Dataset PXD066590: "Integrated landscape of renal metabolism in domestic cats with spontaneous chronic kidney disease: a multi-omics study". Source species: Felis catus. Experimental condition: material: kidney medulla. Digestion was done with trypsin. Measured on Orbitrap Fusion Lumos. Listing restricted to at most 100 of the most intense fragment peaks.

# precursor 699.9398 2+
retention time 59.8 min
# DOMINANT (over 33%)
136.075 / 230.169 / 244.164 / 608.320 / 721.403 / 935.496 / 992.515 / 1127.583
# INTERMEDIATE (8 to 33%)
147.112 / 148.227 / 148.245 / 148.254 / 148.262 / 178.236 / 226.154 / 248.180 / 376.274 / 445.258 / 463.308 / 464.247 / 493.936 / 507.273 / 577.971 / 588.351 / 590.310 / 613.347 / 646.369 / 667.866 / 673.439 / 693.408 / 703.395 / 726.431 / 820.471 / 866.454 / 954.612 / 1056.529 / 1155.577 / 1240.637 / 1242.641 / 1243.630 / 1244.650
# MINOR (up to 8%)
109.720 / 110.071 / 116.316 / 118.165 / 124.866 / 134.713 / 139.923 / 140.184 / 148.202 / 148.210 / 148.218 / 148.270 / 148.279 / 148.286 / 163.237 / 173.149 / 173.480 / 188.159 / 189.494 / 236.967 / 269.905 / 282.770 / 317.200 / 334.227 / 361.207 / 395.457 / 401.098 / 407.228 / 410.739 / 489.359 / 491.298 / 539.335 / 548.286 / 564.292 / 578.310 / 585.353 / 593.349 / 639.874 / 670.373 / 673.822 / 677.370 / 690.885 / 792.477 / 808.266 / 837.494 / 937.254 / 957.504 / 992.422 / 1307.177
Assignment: (tmt)-SQPALPISK(tmt) (confidence 0.90)
Formula: C58[13C]8H113N13[15N]2O17
Precursor error: +0.2 ppm
Matched intensity: 15%
Bonds covered: 6 of 8
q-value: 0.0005
Protein's organism: Felis catus
Observed mass: 1397.865 Da
Order not fixed by the main ion series: P3-A4, P6-I7
Marked peaks:
| m/z | ion |
|---|---|
| 230.169 | tag ion |
| 673.439 | y4 |
| 376.274 | y1 |
| 954.612 | y7 |
| 445.258 | b2 |
| 613.347 | b4 |
| 726.431 | b5 |
| 463.308 | y2 |
| 585.353 | a4 |
| 317.200 | b1 |